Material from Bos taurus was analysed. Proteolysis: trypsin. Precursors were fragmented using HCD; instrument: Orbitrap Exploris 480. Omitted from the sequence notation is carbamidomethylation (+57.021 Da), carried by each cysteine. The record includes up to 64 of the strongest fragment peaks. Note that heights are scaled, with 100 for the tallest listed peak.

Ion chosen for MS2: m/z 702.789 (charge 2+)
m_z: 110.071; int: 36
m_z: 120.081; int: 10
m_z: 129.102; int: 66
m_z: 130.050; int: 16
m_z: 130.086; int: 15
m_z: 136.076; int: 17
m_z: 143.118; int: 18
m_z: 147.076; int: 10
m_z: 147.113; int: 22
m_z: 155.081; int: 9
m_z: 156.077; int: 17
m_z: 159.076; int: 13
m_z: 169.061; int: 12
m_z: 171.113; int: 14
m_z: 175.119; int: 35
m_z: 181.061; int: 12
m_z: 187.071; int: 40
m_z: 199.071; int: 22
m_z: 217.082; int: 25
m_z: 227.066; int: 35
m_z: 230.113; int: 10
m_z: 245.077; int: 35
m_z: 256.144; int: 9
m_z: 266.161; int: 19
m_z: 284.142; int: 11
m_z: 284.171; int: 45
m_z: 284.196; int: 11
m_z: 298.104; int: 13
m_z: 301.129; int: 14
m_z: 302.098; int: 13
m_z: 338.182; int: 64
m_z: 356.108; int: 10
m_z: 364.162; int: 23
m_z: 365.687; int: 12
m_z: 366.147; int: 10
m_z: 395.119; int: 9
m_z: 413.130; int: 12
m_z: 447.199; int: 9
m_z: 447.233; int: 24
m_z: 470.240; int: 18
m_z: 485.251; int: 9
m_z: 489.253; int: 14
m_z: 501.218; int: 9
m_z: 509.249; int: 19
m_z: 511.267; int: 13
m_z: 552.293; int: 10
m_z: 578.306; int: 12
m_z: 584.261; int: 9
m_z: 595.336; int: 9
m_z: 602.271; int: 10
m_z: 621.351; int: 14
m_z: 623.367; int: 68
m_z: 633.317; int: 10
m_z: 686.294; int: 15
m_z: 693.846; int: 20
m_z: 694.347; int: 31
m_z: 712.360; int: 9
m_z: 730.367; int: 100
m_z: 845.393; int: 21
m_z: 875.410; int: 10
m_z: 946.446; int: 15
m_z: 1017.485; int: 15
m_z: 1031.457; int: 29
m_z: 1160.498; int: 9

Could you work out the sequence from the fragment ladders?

The precursor ion at m/z 702.789 carries charge 2+, so its neutral mass is 1403.563 Da.

The y series goes from the C-terminus, and its starting value is water plus a proton (19.018):
y1 147.113: +128.095 = K
y2 284.171: +137.058 = H
y3 447.233: +163.062 = Y
y4 633.317: +186.084 = W
y5 730.367: +97.050 = P
y6 845.393: +115.026 = D
y? 1031.457: +186.064 = possibly W, or A + D, or E + G
y? 1160.498: +129.041 = E
How far from the last y ion to MH+? 244.07 = possibly D + E, or M(+15.99) + P

So far the sequence reads [244.07]E[186.064]DPWYHK, with masses in place of the unread parts.

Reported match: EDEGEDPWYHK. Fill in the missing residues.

ED weighs 244.070, for the gap of 244.07.
GE weighs 186.064, for the gap of 186.064.
The peptide's calculated mass is 1403.563 Da.

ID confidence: 0.99
Fragment annotation: 110.071: imm H, 129.102: y1-H2O, 130.086: y1-NH3, 136.076: imm Y, 147.113: y1, 217.082: a2, 227.066: b2-H2O, 245.077: b2, 266.161: y2-H2O, 284.171: y2, 302.098: int. DEG, 356.108: b3-H2O, 365.687: y5(2+), 413.130: b4-H2O, 447.199: int. PWY, 447.233: y3, 584.261: int. PWYH, 633.317: y4, 730.367: y5, 845.393: y6, 1031.457: y8, 1160.498: y9